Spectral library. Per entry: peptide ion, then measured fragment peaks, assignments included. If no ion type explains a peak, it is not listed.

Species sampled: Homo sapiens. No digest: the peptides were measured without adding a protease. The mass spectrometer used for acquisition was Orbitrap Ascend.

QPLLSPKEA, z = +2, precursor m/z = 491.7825
157.097 | 0.05 internal-SP-CO
185.092 | 0.04 internal-SP
199.181 | 0.15 internal-LL-CO
201.087 | 0.49 y2-H2O
201.124 | 0.05 internal-LS
208.108 | 0.29 b2-H2O
209.092 | 0.21 b2-NH3
219.098 | 0.03 y2
226.155 | 0.55 internal-PK
227.174 | 0.05 internal-LL
313.188 | 0.16 internal-SPK
314.209 | 0.06 internal-LLS
321.192 | 0.05 b3-H2O
322.176 | 0.06 b3-NH3
337.188 | 0.04 internal-PKE-H2O
339.203 | 0.02 b3
347.193 | 0.25 y3
355.198 | 0.12 internal-PKE
426.234 | 0.03 y4-H2O
434.276 | 0.11 b4-H2O
435.262 | 0.06 b4-NH3
442.230 | 0.22 internal-SPKE
444.246 | 0.76 y4
513.267 | 0.08 y5-H2O
521.309 | 0.37 b5-H2O
522.293 | 0.10 b5-NH3
531.278 | 1.00 y5
626.353 | 0.07 y6-H2O
644.363 | 0.25 y6
739.435 | 0.05 y7-H2O
746.457 | 0.62 b7-H2O
757.447 | 0.36 y7
854.501 | 0.10 y8
875.499 | 0.78 b8-H2O
893.511 | 0.18 b8
Match probability: 0.99